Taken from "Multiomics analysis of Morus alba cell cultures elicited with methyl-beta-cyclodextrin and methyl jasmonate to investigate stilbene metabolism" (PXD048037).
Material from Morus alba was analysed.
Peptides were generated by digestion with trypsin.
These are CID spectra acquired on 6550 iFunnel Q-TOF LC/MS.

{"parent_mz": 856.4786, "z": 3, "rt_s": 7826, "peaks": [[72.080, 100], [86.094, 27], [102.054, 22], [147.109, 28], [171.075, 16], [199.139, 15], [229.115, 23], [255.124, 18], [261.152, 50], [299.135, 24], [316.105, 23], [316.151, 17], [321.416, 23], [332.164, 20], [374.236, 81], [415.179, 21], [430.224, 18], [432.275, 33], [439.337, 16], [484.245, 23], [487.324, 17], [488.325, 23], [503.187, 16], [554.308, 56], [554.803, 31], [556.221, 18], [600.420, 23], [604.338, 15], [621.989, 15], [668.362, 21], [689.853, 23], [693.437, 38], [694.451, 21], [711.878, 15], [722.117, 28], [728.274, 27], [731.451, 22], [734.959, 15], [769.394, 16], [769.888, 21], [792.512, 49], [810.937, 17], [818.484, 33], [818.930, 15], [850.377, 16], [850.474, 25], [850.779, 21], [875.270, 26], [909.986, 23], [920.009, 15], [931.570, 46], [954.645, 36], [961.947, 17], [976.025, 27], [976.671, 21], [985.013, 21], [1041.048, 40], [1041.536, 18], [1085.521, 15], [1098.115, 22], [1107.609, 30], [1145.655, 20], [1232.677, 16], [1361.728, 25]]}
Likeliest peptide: NRPLLVVAEDVESDVLSMLILNK 99%
Monoisotopic mass: 2566.4040 Da | Error: +3.9 ppm | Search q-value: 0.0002 | From protein: Chaperonin CPN60-like 2 (L484_005105, W9SI39) | Measured neutral mass: 2566.414 Da
Assignments: 72.080 (imm V), 86.094 (imm L/I), 102.054 (imm E), 229.115 (internal-VE), 261.152 (y2), 316.151 (internal-VES), 332.164 (internal-LSM), 374.236 (y3), 415.179 (internal-VAED), 432.275 (b8²⁺), 487.324 (y4), 554.308 (b10²⁺), 668.362 (b12²⁺), 693.437 (b6), 711.878 (b13²⁺), 731.451 (y6), 769.394 (b14²⁺), 792.512 (b7), 818.484 (y7), 818.930 (b15²⁺), 850.474 (precursor-H2O³⁺), 909.986 (b17-H2O²⁺), 931.570 (y8), 1041.048 (b19²⁺), 1107.609 (b10), 1145.655 (y10), 1232.677 (y11), 1361.728 (y12)